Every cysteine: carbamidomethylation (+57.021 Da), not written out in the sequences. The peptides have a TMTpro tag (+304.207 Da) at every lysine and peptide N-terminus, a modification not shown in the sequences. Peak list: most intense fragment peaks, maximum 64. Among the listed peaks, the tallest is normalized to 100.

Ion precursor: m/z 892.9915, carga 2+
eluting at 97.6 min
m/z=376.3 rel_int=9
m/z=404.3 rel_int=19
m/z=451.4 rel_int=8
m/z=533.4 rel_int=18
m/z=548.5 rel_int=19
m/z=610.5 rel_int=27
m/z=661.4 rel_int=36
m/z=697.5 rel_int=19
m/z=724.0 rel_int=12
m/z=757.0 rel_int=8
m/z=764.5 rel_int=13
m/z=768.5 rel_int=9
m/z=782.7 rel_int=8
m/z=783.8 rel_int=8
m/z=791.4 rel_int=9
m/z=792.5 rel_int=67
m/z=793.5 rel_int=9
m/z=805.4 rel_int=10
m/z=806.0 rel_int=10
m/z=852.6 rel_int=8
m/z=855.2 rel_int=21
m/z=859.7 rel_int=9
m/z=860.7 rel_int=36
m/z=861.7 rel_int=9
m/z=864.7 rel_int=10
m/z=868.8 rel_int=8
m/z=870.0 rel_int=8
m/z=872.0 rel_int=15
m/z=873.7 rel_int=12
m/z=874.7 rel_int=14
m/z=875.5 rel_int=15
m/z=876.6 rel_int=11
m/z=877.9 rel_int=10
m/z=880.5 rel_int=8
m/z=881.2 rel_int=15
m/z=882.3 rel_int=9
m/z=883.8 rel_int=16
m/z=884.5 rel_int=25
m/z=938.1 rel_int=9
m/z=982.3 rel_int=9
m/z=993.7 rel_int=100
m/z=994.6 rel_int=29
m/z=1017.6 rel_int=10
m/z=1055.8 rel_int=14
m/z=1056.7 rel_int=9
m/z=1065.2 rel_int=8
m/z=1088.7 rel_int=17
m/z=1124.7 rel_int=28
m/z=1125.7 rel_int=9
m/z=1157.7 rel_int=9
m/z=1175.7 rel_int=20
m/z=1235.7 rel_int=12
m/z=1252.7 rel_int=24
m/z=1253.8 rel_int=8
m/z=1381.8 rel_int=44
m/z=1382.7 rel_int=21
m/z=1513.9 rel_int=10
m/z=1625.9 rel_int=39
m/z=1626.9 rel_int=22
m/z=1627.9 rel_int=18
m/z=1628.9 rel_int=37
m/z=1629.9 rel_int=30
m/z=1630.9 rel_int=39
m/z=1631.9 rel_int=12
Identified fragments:
376.3,a1
404.3,b1
533.4,b2
610.5,y6
661.4,b3
697.5,y7
764.5,a4
768.5,y8
792.5,b4
793.5,b4 13C
993.7,y10
994.6,y10 13C
1017.6,b6
1088.7,b7
1124.7,y11
1125.7,y11 13C
1157.7,b8-H2O
1175.7,b8
1235.7,y12-NH3
1252.7,y12
1253.8,y12 13C
1381.8,y13
1382.7,y13 13C
1513.9,b12
Top candidate: VEQMPQASPGLAPR
Estimated probability: 99%
Intensity explained: 49%; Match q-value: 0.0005; Protein: MICAL-like protein 1 (MICALL1, Q8N3F8); Residues: 571-584; Precursor neutral mass: 1783.968 Da

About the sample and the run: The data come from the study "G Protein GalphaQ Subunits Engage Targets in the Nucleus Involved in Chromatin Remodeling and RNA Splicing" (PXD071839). Organism: Homo sapiens. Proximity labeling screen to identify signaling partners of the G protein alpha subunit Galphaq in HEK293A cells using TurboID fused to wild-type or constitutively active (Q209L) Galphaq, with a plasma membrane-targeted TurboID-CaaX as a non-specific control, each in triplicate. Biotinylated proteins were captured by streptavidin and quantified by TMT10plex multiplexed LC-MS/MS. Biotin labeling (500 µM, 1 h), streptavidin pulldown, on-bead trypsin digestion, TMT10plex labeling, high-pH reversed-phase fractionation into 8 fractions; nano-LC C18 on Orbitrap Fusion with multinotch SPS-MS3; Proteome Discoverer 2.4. Recorded for this sample: strain: HEK293A; material: cells; extract: streptavidin pulldown of biotinylated proteins; multiplexed conditions: Galphaq(Q209L)-TurboID, Galphaq(wild type)-TurboID, TurboID-CaaX control. The protein sample was treated with trypsin for digestion. Spectra from Orbitrap Fusion, fragmentation method CID. Fragment m/z values are accurate only to about 0.5.